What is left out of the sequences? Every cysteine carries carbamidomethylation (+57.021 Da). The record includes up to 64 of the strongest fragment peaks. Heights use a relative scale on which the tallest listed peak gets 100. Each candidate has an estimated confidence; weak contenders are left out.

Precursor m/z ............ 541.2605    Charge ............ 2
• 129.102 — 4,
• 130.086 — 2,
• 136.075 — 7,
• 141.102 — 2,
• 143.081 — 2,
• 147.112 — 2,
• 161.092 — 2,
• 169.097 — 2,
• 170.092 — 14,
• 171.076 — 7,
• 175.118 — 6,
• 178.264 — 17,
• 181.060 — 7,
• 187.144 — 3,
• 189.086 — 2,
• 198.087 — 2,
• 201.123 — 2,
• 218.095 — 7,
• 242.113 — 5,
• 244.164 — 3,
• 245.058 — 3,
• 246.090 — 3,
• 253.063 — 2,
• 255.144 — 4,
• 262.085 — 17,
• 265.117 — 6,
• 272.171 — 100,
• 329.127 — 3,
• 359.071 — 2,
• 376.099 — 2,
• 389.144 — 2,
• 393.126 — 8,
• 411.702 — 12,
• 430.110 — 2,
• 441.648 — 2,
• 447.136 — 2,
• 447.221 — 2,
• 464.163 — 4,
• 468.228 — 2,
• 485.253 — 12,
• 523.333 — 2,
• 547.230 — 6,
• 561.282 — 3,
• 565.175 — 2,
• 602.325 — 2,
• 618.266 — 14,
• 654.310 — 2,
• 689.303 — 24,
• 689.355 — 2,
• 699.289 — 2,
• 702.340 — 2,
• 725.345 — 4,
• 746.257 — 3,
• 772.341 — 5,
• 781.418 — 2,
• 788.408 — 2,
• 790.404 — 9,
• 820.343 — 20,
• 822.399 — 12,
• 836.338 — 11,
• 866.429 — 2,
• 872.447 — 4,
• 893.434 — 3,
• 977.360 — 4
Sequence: STAPAN[Deamidated]FSSAK
Conf.: 0.80
Also possible: something unlisted 0.20
Precursor neutral mass: 1080.506 Da
Fragment assignments: y8^2+ = 411.702, y8 = 822.399, b2-H2O = 171.076, b3-H2O = 242.113, y1-H2O = 129.102, y7 = 725.345, y9 = 893.434, y1 = 147.112, y1-NH3 = 130.086, y6 = 654.310, b2 = 189.086, y9^2+ = 447.221, y2-NH3 = 201.123, a2 = 161.092

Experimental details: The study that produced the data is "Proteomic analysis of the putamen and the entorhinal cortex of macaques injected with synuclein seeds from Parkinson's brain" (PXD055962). The sample: organism: Papio (baboon). For digestion, trypsin was used. For these measurements the instrument was Orbitrap Fusion Lumos and fragmentation was done by HCD.